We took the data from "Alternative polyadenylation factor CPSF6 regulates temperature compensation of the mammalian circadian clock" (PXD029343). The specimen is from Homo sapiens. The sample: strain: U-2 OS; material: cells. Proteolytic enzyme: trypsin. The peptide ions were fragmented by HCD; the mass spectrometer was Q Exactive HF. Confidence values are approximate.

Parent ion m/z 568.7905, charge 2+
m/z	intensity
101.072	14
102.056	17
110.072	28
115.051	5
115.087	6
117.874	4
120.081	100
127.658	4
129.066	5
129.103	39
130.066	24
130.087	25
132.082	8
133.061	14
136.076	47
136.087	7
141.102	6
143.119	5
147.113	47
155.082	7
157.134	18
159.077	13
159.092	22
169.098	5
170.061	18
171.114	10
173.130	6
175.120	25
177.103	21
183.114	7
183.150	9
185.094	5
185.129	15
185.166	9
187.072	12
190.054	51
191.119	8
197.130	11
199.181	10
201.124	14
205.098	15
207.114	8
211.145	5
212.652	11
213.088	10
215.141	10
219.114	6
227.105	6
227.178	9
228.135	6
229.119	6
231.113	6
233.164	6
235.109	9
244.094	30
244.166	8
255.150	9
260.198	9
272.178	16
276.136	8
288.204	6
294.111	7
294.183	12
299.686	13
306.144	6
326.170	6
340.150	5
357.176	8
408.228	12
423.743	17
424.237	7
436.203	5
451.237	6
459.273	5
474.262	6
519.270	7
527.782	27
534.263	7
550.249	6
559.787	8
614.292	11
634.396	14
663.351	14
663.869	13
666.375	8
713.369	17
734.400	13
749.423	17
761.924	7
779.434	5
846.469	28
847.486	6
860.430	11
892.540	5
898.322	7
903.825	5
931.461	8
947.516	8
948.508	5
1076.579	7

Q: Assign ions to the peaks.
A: 120.081 (Imm-F) | 129.103 (y_1-H2O+) | 130.087 (y_1-NH3+) | 147.113 (y_1+) | 190.054 (b_1+) | 227.105 (b_2-CH4SO+) | 294.183 (y_2+) | 326.170 (int PDL) | 408.228 (y_3+) | 423.743 (y_7++) | 474.262 (y_8++) | 559.787 (parent-H2O++) | 634.396 (y_5+) | 749.423 (y_6+) | 846.469 (y_7+) | 947.516 (y_8+)

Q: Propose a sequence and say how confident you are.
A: (+42.01)-M(+15.99)TPDLLNFK
Probability correct: 99%

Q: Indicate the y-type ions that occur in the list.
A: y1, y2, y3, y5, y6, y7 and y8.